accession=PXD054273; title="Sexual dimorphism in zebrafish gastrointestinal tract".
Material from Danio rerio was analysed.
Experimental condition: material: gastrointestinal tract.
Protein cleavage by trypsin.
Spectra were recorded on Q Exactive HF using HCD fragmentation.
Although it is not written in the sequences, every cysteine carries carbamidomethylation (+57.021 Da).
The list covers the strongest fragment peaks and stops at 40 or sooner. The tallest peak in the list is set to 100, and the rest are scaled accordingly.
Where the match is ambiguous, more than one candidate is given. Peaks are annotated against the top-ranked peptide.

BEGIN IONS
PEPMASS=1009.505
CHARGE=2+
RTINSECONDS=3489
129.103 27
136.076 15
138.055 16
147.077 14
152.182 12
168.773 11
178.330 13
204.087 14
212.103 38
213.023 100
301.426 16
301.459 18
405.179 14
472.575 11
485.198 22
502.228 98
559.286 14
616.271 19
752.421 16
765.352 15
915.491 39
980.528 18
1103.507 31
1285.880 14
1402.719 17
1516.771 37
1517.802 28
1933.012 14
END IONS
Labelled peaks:
  136.076 imm Y
  147.077 y1+
  212.103 internal-PN
  405.179 y4+
  485.198 y5-NH3+
  502.228 y5+
  559.286 internal-PQGLY
  616.271 y6+
  752.421 b7+
  915.491 b8+
  1103.507 y10+
  1402.719 b12+
  1516.771 b13+
Sequence: LDKPQGLYPNYLNPNSGQ
P(correct): 0.90
Elemental formula: C90H136N24O29
Explained intensity: 53%
From protein: alpha-1,2-Mannosidase (man1a1, Q5RHM7)
Species: Danio rerio
Order not fixed by the main ion series: L1-L7, P9-L12, N15-G17